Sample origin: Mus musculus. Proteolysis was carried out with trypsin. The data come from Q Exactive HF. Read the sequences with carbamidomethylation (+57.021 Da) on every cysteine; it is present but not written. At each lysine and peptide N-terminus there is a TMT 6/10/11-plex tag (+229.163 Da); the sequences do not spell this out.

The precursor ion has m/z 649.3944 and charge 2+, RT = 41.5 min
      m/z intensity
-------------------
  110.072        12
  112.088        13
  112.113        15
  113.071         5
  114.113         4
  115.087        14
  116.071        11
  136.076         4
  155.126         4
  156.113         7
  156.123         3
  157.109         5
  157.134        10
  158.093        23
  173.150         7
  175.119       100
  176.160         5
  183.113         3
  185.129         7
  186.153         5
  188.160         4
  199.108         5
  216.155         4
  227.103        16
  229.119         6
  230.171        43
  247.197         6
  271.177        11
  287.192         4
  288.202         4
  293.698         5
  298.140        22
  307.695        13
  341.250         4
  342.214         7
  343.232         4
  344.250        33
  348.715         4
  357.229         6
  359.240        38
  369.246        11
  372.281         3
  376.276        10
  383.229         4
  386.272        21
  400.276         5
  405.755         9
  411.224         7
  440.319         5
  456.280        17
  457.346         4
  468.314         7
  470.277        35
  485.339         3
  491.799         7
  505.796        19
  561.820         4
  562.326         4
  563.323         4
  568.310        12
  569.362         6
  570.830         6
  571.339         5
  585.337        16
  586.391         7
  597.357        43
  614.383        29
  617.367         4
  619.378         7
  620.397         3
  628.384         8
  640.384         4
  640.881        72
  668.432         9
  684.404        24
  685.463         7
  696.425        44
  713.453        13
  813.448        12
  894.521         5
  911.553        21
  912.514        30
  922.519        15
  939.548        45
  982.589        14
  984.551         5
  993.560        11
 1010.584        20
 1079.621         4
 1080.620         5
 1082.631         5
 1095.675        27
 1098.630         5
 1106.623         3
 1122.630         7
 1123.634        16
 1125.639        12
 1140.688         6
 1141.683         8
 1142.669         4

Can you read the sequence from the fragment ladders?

The neutral mass is 1296.774 Da for the 2+ precursor at m/z 649.3944.

Beginning at water plus a proton (19.018), read the y ions from the C-terminus:
y1 175.119: +156.101 = R
y2 288.202: +113.083 = L/I
y3 359.240: +71.038 = A
y5 585.337: +226.097 = a gap consistent with E + P
y6 684.404: +99.067 = V
y7 813.448: +129.044 = E
y8 912.514: +99.066 = V
From the final y ion to the whole peptide (MH+): 385.27 = R with the terminal +229.16

b ladder, read from the N-terminal end, beginning with a proton (1.007):
b1 386.272: +385.265 = R with the terminal +229.16
b2 485.339: +99.067 = V
b3 614.383: +129.044 = E
b4 713.453: +99.070 = V
b6 939.548: +226.095 = a gap consistent with E + P
b7 1010.584: +71.036 = A
Going from the last b ion to the whole peptide (MH+ minus water): 269.19 = a gap consistent with L/I + R

What the steps support is RVEV<226.095>ALR; they leave the rest open. Read L as L or I.

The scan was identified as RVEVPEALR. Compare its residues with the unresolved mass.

The gap of 226.095 is PE, calculated 226.095.
Peptide mass: 1296.772 Da (calculated).

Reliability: near certain, 99%
Fragment matches:
112.088  imm(R-NH3)
157.109  y1-H2O
157.134  internal-AL-CO
158.093  y1-NH3
175.119  y1
185.129  internal-AL
199.108  internal-PE-CO
227.103  internal-PE
229.119  internal-VE
230.171  cleaved tag
271.177  y2-NH3
288.202  y2
298.140  internal-PEA
342.214  y3-NH3
348.715  b4-NH3^2
357.229  b4^2
359.240  y3
386.272  b1
405.755  b5^2
411.224  internal-PEAL
457.346  a2
468.314  b2-NH3
470.277  b6^2
485.339  b2
505.796  b7^2
568.310  y5-NH3
585.337  y5
586.391  a3
597.357  b3-NH3
614.383  b3
640.384  parent-H2O^2
640.881  parent-NH3^2
684.404  y6
696.425  b4-NH3
713.453  b4
813.448  y7
911.553  a6
912.514  y8
922.519  b6-NH3
939.548  b6
982.589  a7
993.560  b7-NH3
1010.584  b7